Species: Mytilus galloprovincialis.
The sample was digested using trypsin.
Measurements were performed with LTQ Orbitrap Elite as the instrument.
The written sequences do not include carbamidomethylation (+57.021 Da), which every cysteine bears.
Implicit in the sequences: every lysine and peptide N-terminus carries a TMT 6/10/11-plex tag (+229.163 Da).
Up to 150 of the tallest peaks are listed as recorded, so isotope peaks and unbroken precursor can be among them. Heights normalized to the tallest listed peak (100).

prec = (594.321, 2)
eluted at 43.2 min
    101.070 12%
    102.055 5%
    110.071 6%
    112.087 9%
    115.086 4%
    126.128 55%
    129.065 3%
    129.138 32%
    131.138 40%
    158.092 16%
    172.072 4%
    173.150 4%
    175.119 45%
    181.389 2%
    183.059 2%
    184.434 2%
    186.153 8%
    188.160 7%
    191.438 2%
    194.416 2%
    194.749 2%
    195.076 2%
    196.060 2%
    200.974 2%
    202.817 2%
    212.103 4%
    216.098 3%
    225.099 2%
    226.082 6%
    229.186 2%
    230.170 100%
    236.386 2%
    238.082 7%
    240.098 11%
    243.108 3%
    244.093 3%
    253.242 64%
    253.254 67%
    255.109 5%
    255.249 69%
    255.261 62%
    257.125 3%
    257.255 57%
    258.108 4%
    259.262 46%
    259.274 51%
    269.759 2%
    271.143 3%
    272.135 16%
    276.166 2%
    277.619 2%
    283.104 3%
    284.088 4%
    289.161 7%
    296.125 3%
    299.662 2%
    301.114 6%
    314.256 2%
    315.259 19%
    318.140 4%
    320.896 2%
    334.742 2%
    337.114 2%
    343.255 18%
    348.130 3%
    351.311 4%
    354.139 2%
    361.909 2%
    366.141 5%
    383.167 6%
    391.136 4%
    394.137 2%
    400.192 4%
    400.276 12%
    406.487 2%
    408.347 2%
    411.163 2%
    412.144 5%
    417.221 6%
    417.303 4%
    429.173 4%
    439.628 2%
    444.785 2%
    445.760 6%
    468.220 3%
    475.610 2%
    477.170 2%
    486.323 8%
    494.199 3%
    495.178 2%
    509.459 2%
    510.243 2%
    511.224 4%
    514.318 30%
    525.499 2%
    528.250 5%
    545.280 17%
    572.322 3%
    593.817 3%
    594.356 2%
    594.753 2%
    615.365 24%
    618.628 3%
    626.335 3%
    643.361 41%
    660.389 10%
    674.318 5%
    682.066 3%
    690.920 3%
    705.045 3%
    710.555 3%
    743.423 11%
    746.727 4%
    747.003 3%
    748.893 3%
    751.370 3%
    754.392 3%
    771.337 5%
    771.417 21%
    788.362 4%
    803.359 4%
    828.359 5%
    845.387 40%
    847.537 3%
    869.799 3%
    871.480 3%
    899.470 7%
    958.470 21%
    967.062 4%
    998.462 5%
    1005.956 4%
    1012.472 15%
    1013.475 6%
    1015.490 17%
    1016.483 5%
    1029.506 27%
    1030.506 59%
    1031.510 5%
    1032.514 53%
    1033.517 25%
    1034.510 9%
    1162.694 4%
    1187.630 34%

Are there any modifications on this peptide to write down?
No, none.

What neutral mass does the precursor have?
It comes to 1186.627 Da, via (m/z − 1.00728) × 2.

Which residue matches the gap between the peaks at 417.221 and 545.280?
The gap amounts to 128.059; the matching residue is glutamine (Q) at residue mass 128.059.

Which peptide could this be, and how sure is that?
{"IGNEQQNR": "99%"}

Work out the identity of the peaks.
101.07 (imm(Q)), 102.06 (imm(E)), 112.09 (imm(R-NH3)), 126.13 (reporter ion), 129.14 (reporter ion), 131.14 (reporter ion), 158.09 (y1-NH3), 175.12 (y1), 230.17 (cleaved tag), 272.14 (y2-NH3), 283.10 (internal GNE-H2O), 289.16 (y2), 301.11 (internal GNE), 315.26 (a1), 343.26 (b1), 400.19 (y3-NH3), 400.28 (b2), 417.22 (y3), 429.17 (internal GNEQ), 486.32 (a3), 514.32 (b3), 528.25 (y4-NH3), 545.28 (y4), 615.37 (a4), 626.34 (b4-NH3), 643.36 (b4), 674.32 (y5), 743.42 (a5), 754.39 (b5-NH3), 771.34 (y6-NH3), 771.42 (b5), 788.36 (y6), 828.36 (y7-NH3), 845.39 (y7), 871.48 (a6), 899.47 (b6), 1187.63 (precursor)